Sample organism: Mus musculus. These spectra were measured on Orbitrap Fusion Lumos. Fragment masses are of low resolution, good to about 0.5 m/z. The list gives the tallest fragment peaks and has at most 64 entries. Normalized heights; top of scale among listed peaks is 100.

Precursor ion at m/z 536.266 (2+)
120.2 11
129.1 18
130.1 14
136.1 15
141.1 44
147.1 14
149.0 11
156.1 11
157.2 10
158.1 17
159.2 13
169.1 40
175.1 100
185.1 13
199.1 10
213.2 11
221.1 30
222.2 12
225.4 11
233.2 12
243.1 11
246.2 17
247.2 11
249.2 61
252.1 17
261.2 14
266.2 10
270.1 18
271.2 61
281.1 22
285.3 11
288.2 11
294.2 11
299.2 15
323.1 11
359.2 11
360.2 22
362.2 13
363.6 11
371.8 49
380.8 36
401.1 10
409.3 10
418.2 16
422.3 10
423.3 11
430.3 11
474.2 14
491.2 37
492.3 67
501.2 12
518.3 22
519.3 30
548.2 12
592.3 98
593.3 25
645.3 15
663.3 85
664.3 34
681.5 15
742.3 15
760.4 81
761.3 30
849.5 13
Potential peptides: {"(-17.03)-QSIPATMNAR": 0.99}
Modified residues: ammonia loss on the N-terminus
Elemental formula: C44H74N14O15S
Monoisotopic mass: 1070.5179 Da
Explained intensity: 41%
From protein: Tenascin-R (Tnr, Q8BYI9)
Organism: Mus musculus
Peak annotations:
y1-NH3: 158.1
y1: 175.1
b2: 199.1
y2: 246.2
b3-H2O: 294.2
y3: 360.2
y7 2+: 380.8
b4: 409.3
y4-NH3: 474.2
y4: 491.2
y5: 592.3
y5 M+1: 593.3
y6: 663.3
y6 M+1: 664.3
y7: 760.4
y7 M+1: 761.3